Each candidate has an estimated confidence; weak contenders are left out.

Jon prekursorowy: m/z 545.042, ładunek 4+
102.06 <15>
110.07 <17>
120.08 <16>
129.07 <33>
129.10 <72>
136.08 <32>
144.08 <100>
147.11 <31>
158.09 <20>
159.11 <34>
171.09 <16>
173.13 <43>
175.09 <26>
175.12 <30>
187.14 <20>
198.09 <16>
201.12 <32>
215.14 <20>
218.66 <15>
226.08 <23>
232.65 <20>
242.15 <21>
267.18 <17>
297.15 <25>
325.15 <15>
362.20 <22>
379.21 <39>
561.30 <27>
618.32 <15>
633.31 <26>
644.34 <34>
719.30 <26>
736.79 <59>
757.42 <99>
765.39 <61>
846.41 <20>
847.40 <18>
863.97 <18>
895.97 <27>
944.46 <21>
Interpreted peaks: 147.11 [y1 +K]; 362.20 [y3 +SQ]; 561.30 [y5 +AQ]; 757.42 [y7 +PV]; 379.21 [y7²⁺]; 895.97 [y16²⁺]; 201.12 [b2 +IS]; 129.10 [y1-H2O]; 863.97 [y16-CH4SO²⁺]; 173.13 [a2]; 102.06 [immonium E]
Likeliest peptide: ISSVSEVM(ox)KDSKLPVAQSQK, probability 90%
Modified residues: oxidation on M8
Calculated monoisotopic mass: 2176.1409 Da
Intensity explained: 35%
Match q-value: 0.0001
Protein match: MICOS complex subunit Mic60 (Immt, Q8CAQ8)
Position in protein: 111-130
Protein's organism: Mus musculus
Residues whose order the peaks leave open: I1-S2, S3-V4, S5-L13, P14-V15, A16-Q17, S18-Q19

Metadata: The sample is from Mus musculus. Experimental condition: genotype: wild type; material: skeletal muscle; extract: integral membrane fraction (carbonate-extracted); time: adult. The proteins had been digested by trypsin.